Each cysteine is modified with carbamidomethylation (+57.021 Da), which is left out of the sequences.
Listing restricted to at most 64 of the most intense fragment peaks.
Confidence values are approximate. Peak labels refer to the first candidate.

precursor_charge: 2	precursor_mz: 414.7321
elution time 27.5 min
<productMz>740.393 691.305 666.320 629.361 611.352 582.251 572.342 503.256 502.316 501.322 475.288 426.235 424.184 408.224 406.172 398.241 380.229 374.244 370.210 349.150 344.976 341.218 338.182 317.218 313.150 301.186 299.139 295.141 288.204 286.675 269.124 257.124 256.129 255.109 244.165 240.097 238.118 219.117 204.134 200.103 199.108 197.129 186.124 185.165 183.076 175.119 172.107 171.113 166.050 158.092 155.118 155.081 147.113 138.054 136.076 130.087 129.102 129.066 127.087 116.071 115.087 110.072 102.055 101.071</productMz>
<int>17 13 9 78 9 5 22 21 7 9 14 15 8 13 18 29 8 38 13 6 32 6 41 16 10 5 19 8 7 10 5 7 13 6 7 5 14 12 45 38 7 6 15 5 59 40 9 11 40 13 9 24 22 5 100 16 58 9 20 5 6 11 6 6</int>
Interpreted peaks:
immonium Q 101.071
y1-H2O 129.102
y1-NH3 130.087
y1 147.113
a2 172.107
b2-NH3 183.076
y2-H2O 186.124
b2 200.103
y2 204.134
GPT-H2O internal 238.118
b3-NH3 240.097
GPT internal 256.129
b3 257.124
y6^2 286.675
GPTG internal 313.150
y3 317.218
y8-H2O^2 370.210
y4 374.244
PTGLG internal 426.235
y5 475.288
y6 572.342
y7-H2O 611.352
y7 629.361
y8-NH3 740.393
Peptide call: AQGPTGLGK
Chance of being right: 0.99
Next best: none found
Mods: none | Precursor error: -0.6 ppm | Share of listed intensity explained: 47% | Bond coverage: 7 of 8 | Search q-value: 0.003 | Species: Arabidopsis thaliana | Neutral mass: 827.450 Da | Cleavage: one end was not made by the enzyme | Order not shown by the fragments: A1-Q2

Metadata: Organism(s): Arabidopsis thaliana. Experimental condition: genotype: FER-GFP transgenic; treatment: FER-GFP pull-down. Enzyme: trypsin. Instrument and fragmentation method: Q Exactive Plus, HCD.